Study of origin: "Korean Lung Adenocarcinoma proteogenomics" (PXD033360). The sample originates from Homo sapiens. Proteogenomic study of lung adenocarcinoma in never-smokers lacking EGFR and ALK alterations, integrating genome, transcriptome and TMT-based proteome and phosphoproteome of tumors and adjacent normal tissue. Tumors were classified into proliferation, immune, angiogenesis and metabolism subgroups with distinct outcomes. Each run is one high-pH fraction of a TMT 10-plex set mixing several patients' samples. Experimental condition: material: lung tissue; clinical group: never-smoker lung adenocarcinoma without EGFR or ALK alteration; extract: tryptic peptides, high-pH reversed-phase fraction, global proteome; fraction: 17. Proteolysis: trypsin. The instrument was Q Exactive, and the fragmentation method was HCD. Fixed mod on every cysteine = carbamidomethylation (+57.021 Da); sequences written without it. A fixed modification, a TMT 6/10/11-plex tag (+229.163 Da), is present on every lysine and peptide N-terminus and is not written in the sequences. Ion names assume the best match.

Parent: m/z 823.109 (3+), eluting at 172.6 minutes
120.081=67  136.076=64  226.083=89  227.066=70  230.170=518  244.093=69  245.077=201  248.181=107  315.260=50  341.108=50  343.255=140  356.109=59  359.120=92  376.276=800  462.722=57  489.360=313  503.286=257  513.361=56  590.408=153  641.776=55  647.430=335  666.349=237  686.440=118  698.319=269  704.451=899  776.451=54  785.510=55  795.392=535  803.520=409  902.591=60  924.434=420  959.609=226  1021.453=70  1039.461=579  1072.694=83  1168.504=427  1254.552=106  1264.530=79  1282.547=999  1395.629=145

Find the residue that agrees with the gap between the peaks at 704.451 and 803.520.
A gap of 99.069 fits valine (V), residue mass 99.068.

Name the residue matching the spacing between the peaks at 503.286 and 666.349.
Taking the difference yields 163.063, in agreement with tyrosine (Y), residue mass 163.063.

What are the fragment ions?
immonium Y (136.08) | int. EN-H2O (226.08) | int. ED-H2O (227.07) | cleaved tag (230.17) | int. EN (244.09) | int. ED (245.08) | a1 (315.26) | int. DEN-H2O (341.11) | b1 (343.26) | int. DEN (359.12) | y1 (376.28) | y2 (489.36) | b2 (503.29) | y3 (590.41) | y4 (647.43) | b3 (666.35) | y5-H2O (686.44) | y5 (704.45) | y6-H2O (785.51) | b4 (795.39) | y6 (803.52) | y7 (902.59) | b5 (924.43) | y8 (959.61) | b6-H2O (1021.45) | b6 (1039.46) | y9 (1072.69) | b7 (1168.50) | a8 (1254.55) | b8-H2O (1264.53) | b8 (1282.55) | b9 (1395.63)

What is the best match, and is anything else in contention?
ICYEEDENILGVVGGTLK
ID confidence: firm, 99%

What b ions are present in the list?
b1, b2, b3, b4, b5, b6, b7, b8 and b9.

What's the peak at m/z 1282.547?
For m/z 1282.547, the assignment is b8: the first 8 residues (ICYEEDEN), charge 1+.

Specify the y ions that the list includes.
y1, y2, y3, y4, y5, y6, y7, y8 and y9.